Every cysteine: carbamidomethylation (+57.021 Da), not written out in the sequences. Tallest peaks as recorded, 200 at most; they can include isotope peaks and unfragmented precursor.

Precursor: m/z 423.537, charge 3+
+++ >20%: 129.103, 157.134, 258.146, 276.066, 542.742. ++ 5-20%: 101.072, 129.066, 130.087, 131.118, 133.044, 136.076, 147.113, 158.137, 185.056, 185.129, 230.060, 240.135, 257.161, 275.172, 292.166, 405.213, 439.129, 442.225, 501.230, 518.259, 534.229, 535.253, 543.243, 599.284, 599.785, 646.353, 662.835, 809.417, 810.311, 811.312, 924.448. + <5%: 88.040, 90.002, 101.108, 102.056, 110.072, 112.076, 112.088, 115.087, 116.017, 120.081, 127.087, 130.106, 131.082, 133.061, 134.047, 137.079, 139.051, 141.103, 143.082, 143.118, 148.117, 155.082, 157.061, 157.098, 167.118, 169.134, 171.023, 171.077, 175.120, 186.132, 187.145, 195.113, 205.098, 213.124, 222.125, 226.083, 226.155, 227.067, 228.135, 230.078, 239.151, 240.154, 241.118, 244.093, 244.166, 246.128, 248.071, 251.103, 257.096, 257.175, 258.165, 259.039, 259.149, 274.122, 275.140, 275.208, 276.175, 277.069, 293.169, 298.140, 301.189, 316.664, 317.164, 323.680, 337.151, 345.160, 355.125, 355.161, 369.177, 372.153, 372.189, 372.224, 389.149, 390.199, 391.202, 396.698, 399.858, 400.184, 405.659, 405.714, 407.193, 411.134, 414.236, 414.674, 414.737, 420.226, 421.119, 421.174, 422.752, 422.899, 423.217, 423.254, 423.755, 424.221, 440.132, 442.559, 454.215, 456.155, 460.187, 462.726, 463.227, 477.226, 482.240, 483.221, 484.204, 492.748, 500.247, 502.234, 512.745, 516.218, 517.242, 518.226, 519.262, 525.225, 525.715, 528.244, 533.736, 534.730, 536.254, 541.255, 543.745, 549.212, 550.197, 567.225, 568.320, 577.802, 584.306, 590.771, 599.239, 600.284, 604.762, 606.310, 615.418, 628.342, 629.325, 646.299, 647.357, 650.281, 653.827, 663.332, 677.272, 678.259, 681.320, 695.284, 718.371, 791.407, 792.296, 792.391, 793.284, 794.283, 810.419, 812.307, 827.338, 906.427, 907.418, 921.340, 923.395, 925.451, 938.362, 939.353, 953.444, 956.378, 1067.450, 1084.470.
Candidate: ALCDYKQDQK
Confidence in the match: 0.99
Also possible: none
Formula: C53H85N15O19S
Calculated mass: 1267.5867 Da
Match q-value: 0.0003
Protein match: Desmoplakin (DSP, P15924)
Taxon: Homo sapiens
Assignments: 157.13 a2 | 129.10 y1-H2O | 542.74 y8^2 | 258.15 y2-NH3 | 276.07 internal CD | 257.16 y2-H2O | 133.04 immonium C(cam) | 543.24 y8^2+i | 101.07 immonium Q | 185.13 b2 | 147.11 y1 | 275.17 y2 | 136.08 immonium Y | 599.28 y9^2 | 130.09 y1-NH3 | 809.42 y6 | 518.26 y4 | 405.21 y6^2 | 646.35 y5 | 534.23 y8-NH3^2 | 439.13 internal CDY | 292.17 internal YK | 924.45 y7 | 535.25 internal DYKQ | 599.79 y9^2+i | 158.14 a2+i | 501.23 y4-NH3 | 372.19 y3-H2O | 543.75 y8^2+2i | 462.73 y7^2 | 500.25 y4-H2O | 390.20 y3 | 405.71 y6^2+i | 389.15 internal LCD | 533.74 y8-H2O^2 | 248.07 internal CD-CO | 274.12 internal LC | 810.42 y6+i | 534.73 y8-NH3^2+i | 88.04 immonium D | 130.11 y1-H2O+i | 519.26 y4+i | 600.28 y9^2+2i | 244.09 internal QD | 372.15 internal QDQ | 259.15 y2-NH3+i | 277.07 internal CD+i | 925.45 y7+i | 647.36 y5+i | 101.11 immonium K | 567.23 internal CDYK | 246.13 internal LC-CO | 323.68 y5^2 | 463.23 y7^2+i | 792.39 y6-NH3 | 420.23 internal YKQ | 590.77 y9-NH3^2 | 1084.47 y8 | 186.13 b2+i | 391.20 y3+i | 628.34 y5-H2O | 258.17 y2-H2O+i | 148.12 y1+i | 629.33 y5-NH3 | 907.42 y7-NH3 | 460.19 b4 | 440.13 internal CDY+i | 396.70 y6-NH3^2 | 407.19 internal DYK | 536.25 internal DYKQ+i | 791.41 y6-H2O | 276.18 y2+i | 399.86 y9^3 | 906.43 y7-H2O | 345.16 b3 | 502.23 y4-NH3+i | 167.12 b2-H2O | 137.08 immonium Y+i | 1067.45 y8-NH3 | 454.22 y7-NH3^2 | 293.17 internal YK+i | 134.05 immonium C(cam)+i

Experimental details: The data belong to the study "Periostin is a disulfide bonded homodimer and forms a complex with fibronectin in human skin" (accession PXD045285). The biological source of the sample is Homo sapiens. Conditions of this sample: material: skin; fraction: upper gel band. Digested with trypsin. These are HCD spectra acquired on Orbitrap Eclipse.